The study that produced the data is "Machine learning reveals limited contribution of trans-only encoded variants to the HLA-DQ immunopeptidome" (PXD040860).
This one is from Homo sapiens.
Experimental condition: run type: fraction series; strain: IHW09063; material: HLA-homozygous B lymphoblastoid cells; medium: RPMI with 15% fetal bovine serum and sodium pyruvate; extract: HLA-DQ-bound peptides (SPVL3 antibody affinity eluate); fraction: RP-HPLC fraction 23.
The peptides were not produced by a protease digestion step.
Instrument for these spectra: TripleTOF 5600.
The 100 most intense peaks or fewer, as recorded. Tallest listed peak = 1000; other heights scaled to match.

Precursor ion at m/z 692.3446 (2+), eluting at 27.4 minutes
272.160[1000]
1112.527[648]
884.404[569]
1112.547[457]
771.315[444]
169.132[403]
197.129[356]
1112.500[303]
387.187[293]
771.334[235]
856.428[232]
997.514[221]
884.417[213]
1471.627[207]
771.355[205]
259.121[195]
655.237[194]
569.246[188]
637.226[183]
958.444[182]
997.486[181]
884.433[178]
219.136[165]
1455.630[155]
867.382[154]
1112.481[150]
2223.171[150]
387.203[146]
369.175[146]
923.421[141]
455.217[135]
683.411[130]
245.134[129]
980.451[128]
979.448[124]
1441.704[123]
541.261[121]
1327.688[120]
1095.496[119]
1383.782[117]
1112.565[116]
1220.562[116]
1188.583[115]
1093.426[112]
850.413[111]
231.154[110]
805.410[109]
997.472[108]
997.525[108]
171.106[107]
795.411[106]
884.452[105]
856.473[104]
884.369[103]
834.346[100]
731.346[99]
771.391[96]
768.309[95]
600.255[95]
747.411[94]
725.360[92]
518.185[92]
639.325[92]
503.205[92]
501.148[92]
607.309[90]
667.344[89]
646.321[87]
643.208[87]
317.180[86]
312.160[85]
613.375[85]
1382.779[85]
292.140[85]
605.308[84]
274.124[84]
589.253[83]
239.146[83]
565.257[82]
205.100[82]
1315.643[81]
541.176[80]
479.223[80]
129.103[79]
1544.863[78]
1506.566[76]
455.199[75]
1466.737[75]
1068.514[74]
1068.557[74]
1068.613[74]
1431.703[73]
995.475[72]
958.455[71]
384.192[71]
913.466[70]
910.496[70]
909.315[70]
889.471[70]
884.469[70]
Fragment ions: 272.160 y3; 274.124 b3-18; 292.140 b3; 312.160 DPV internal; 369.175 y4-18; 387.187 y4; 518.185 HNYC internal; 569.246 b5; 646.321 b12-17^2; 655.237 b6-17; 771.315 b7; 867.382 b8-17; 884.404 b8; 980.451 b9-17; 997.486 b9; 1095.496 b10-17; 1112.527 b10
Interpretation: GPHNYCVILDPVG 99%
Modifications: none; Theoretical neutral mass: 1382.6653 Da; Explained intensity: 30%; Bonds covered: 6 of 12; Taxon: Homo sapiens